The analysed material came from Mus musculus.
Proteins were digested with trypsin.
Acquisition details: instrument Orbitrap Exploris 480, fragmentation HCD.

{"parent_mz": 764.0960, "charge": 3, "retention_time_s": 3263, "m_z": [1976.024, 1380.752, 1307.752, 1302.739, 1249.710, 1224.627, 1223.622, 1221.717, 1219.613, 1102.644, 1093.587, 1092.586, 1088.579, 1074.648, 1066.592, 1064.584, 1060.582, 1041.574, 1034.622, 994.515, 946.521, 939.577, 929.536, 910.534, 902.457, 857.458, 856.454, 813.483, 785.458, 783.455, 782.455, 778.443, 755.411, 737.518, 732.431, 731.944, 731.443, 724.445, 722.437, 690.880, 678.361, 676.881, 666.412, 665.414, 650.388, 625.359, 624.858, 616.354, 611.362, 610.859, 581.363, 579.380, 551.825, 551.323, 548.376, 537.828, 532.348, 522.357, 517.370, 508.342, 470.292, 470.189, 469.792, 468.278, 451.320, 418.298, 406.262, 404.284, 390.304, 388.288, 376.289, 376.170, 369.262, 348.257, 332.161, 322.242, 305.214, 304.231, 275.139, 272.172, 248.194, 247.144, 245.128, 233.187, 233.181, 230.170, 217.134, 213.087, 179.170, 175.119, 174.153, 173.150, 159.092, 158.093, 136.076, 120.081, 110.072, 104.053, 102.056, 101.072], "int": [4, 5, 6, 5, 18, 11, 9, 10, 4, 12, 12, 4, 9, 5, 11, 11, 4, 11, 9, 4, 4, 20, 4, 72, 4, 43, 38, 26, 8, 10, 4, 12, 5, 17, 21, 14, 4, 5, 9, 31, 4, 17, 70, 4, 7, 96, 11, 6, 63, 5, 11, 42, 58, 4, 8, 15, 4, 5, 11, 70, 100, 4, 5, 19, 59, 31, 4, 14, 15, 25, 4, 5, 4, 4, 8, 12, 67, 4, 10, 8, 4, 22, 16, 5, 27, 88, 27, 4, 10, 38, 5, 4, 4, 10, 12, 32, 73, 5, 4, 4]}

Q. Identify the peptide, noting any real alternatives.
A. [TMTpro]-K[TMTpro]SDYFMPFSAGK[TMTpro]
Assignment confidence: 0.99

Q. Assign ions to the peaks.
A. {"b3(2+)": 470.292, "b5(2+)": 625.359, "y6": 910.534, "y2": 508.342, "y4": 666.412, "cleaved tag": 305.214, "y1": 451.320, "b4(2+)": 551.825, "y3": 579.380, "b9(2+)": 856.454, "immonium F": 120.081, "b6(2+)": 690.880, "int PF-CO": 217.134, "y5": 813.483, "b3": 939.577, "b5": 1249.710, "b1": 737.518, "int PF": 245.128, "b4": 1102.644, "immonium Y": 136.076, "y7": 1041.574, "a5": 1221.717, "int PFS": 332.161, "b5-H2O(2+)": 616.354, "int FMP": 376.170, "b6": 1380.752, "a4": 1074.648, "immonium M": 104.053, "b1(2+)": 369.262}

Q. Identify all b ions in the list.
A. b1, b3, b4, b5, b6 and b9.

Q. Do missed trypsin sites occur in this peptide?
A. Uncut after K1; total 1.